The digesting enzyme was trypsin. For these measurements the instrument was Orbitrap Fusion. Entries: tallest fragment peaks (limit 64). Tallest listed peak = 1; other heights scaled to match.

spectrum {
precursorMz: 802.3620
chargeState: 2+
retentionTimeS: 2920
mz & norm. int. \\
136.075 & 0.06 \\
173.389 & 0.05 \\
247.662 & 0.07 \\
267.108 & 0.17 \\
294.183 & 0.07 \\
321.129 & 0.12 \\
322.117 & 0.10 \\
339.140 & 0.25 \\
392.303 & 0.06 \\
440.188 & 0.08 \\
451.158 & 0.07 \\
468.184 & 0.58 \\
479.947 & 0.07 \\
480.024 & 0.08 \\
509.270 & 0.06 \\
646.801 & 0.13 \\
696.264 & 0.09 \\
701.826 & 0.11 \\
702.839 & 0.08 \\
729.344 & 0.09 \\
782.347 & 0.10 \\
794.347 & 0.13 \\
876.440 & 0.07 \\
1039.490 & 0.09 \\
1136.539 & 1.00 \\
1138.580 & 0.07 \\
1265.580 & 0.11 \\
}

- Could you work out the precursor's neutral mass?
  1602.709 Da = 2 × (m/z − 1.00728).

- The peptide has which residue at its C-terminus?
  K (lysine).

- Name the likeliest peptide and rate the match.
  SNHEPYFGYSGAFK
Conf.: 0.99

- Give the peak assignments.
  1136.539: y10
468.184: b4
339.140: b3
267.108: int. HE
321.129: b3-18
701.826: y12(2+)
1265.580: y11
322.117: b3-17
1039.490: y9
729.344: y7
440.188: a4
294.183: y2
451.158: b4-17
509.270: y5
136.075: imm. Y

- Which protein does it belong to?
  Serotransferrin (TF, Q29443, Bos taurus), residues 203 to 216.

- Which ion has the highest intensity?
  m/z 1136.539: y10, the last 10 residues (PYFGYSGAFK), charge 1+.